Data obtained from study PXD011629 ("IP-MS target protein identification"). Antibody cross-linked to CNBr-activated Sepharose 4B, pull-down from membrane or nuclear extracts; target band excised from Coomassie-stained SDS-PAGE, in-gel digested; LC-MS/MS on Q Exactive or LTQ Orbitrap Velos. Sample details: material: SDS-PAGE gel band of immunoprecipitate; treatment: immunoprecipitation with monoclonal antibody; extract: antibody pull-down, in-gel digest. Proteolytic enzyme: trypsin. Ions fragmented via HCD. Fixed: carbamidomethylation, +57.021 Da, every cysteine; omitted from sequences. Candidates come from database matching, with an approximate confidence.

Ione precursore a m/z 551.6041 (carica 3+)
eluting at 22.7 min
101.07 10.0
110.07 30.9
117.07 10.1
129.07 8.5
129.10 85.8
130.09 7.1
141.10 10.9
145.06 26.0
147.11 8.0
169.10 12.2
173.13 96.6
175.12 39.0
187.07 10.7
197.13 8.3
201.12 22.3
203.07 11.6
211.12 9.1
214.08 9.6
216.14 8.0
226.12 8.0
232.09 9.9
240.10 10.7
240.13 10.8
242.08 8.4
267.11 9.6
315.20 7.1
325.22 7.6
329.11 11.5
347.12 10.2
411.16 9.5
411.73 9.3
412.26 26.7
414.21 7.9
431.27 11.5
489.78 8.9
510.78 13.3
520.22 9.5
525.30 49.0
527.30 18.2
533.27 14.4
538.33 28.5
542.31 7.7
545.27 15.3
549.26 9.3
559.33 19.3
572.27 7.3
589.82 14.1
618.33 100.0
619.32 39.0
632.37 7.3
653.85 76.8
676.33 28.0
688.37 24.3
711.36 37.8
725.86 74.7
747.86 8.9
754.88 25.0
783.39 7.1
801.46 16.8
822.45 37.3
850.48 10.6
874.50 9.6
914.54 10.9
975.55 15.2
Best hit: SGSDAGEARPPTPASPR - 99%
Chemical formula: C67H109N23O26; Calculated mass: 1651.7914 Da; Cleavages seen: 11 of 16; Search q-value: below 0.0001; Protein match: Signal-induced proliferation-associated protein 1 (SIPA1, Q96FS4); Observed mass: 1651.790 Da; Order not shown by the fragments: P10-T12, P13-P16
Marked peaks:
101.07 10.0 (none)
110.07 30.9 (none)
117.07 10.1 (a2)
129.07 8.5 (none)
129.10 85.8 (none)
130.09 7.1 (none)
141.10 10.9 (none)
145.06 26.0 (b2)
147.11 8.0 (none)
169.10 12.2 (none)
173.13 96.6 (none)
175.12 39.0 (y1)
187.07 10.7 (none)
197.13 8.3 (none)
201.12 22.3 (none)
203.07 11.6 (none)
211.12 9.1 (none)
214.08 9.6 (b3-H2O)
216.14 8.0 (none)
226.12 8.0 (none)
232.09 9.9 (b3)
240.10 10.7 (none)
240.13 10.8 (none)
242.08 8.4 (none)
267.11 9.6 (none)
315.20 7.1 (none)
325.22 7.6 (none)
329.11 11.5 (b4-H2O)
347.12 10.2 (b4)
411.16 9.5 (none)
411.73 9.3 (y8^2)
412.26 26.7 (none)
414.21 7.9 (internal-GEAR)
431.27 11.5 (none)
489.78 8.9 (y9^2)
510.78 13.3 (none)
520.22 9.5 (none)
525.30 49.0 (y10^2)
527.30 18.2 (y5)
533.27 14.4 (none)
538.33 28.5 (none)
542.31 7.7 (none)
545.27 15.3 (none)
549.26 9.3 (none)
559.33 19.3 (none)
572.27 7.3 (none)
589.82 14.1 (y11^2)
618.33 100.0 (y12^2)
619.32 39.0 (none)
632.37 7.3 (none)
653.85 76.8 (y13^2)
676.33 28.0 (none)
688.37 24.3 (none)
711.36 37.8 (y14^2)
725.86 74.7 (none)
747.86 8.9 (none)
754.88 25.0 (y15^2)
783.39 7.1 (y16^2)
801.46 16.8 (none)
822.45 37.3 (y8)
850.48 10.6 (none)
874.50 9.6 (none)
914.54 10.9 (none)
975.55 15.2 (none)